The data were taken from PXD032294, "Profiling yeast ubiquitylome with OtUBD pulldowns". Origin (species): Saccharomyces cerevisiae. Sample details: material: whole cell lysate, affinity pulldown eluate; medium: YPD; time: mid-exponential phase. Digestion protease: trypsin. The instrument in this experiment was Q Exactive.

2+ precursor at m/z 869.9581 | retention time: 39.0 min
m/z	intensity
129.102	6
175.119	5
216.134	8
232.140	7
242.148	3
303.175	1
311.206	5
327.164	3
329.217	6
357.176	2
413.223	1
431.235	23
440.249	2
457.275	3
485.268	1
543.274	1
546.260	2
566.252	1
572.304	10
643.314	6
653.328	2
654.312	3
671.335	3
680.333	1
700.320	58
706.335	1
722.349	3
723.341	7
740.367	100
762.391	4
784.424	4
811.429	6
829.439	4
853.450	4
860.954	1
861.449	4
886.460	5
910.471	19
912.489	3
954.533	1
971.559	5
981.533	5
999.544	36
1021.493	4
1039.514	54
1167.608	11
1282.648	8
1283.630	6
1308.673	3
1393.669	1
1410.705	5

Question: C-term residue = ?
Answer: Arginine, written R.

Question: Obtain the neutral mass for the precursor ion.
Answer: First m/z − 1.00728, then × 2: 1737.902 Da.

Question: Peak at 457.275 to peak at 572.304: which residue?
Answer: Peak-to-peak difference 115.029; matches aspartate (D), residue mass 115.027.

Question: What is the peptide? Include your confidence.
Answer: SKIQDKEGIPPDQQR
Estimated confidence: 0.99

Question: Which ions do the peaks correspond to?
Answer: {"y1": 175.119, "b2": 216.134, "internal-IQ": 242.148, "y2": 303.175, "b3-H2O": 311.206, "b3": 329.217, "internal-IQD": 357.176, "y3-H2O": 413.223, "y3": 431.235, "b4-NH3": 440.249, "b4": 457.275, "internal-KIQD": 485.268, "y4": 546.260, "internal-PPDQQ": 566.252, "b5": 572.304, "y5": 643.314, "y6-H2O": 722.349, "y6-NH3": 723.341, "y6": 740.367, "y13++": 762.391, "b7-H2O": 811.429, "b7": 829.439, "y7": 853.450, "precursor-H2O++": 860.954, "precursor-NH3++": 861.449, "b8": 886.460, "y8": 910.471, "b9-H2O": 981.533, "b9": 999.544, "y9": 1039.514, "y10": 1167.608, "b12": 1308.673, "y12-NH3": 1393.669, "y12": 1410.705}

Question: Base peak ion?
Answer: The identity of the m/z 740.367 peak is y6: the last 6 residues (PPDQQR), charge 1+.

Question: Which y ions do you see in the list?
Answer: y1, y2, y3, y4, y5, y6, y7, y8, y9, y10, y12 and y13.

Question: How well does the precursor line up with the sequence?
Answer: Using the theoretical m/z of 869.9578, one obtains an error of +0.4 ppm.

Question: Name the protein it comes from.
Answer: Ubiquitin-ribosomal protein eL40A fusion protein (RPL40A, P0CH08), residues 28 to 42; the same sequence is also encoded elsewhere (other genes: 2).